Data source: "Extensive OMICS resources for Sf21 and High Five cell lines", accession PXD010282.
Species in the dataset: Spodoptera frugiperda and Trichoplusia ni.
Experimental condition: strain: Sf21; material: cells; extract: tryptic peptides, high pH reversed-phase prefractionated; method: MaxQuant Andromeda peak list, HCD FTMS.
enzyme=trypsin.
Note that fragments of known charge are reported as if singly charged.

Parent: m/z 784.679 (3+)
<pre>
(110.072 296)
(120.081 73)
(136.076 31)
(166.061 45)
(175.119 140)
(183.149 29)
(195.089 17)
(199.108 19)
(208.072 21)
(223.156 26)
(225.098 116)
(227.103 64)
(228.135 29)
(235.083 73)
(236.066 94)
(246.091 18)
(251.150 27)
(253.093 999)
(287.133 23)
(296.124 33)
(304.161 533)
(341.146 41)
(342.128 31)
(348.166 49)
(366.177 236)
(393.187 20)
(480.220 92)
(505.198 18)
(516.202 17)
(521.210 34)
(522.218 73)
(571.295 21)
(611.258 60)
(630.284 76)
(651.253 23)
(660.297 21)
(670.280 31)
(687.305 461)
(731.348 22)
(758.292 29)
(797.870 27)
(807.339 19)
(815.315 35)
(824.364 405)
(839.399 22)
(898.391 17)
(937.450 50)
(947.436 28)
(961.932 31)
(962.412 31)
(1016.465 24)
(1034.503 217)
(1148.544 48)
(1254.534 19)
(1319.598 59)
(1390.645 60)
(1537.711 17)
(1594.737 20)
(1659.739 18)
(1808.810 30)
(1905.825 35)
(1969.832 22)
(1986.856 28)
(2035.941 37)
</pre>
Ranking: {"DHINMM(ox)GFAGNNPLHGPNDER": "strong"}
PTMs: oxidation on M6 | Chemical formula: C97H146N32O33S2 | Calculated monoisotopic mass: 2351.0171 Da | Intensity explained: 85% | Bonds covered: 16 of 20 | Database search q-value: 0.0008 | Order not fixed by the main ion series: D1-H2, G10-N11, P17-D19
Ion assignments:
| m/z | ion |
|---|---|
| 253.093 | b2+ |
| 304.161 | y2+ |
| 687.305 | y6+ |
| 824.364 | y7+ |
| 110.072 | imm H |
| 366.177 | b3+ |
| 1034.503 | y9+ |
| 175.119 | y1+ |
| 225.098 | a2+ |
| 480.220 | b4+ |
| 630.284 | y5+ |
| 235.083 | b2-H2O+ |
| 120.081 | imm F |
| 1390.645 | y13+ |
| 611.258 | b5+ |
| 1319.598 | y12+ |
| 937.450 | y8+ |
| 348.166 | b3-H2O+ |
| 1148.544 | y10+ |
| 2035.941 | y19-CH4SO+ |
| 815.315 | b7+ |
| 670.280 | y6-NH3+ |
| 1808.810 | y17-CH4SO+ |
| 758.292 | b6+ |
| 228.135 | int. IN |
| 1986.856 | y18+ |
| 251.150 | int. HI |
| 797.870 | y15++ |
| 223.156 | int. HI-CO |
| 651.253 | b12-NH3++ |
| 287.133 | y2-NH3+ |
| 1969.832 | y18-NH3+ |
| 1594.737 | y15+ |
| 1254.534 | b12-CH4SO+ |
| 807.339 | y7-NH3+ |
| 246.091 | int. NM |
| 1537.711 | y14+ |
| 516.202 | y4-NH3+ |
| 195.089 | int. HG |
| 898.391 | b8-CH4SO+ |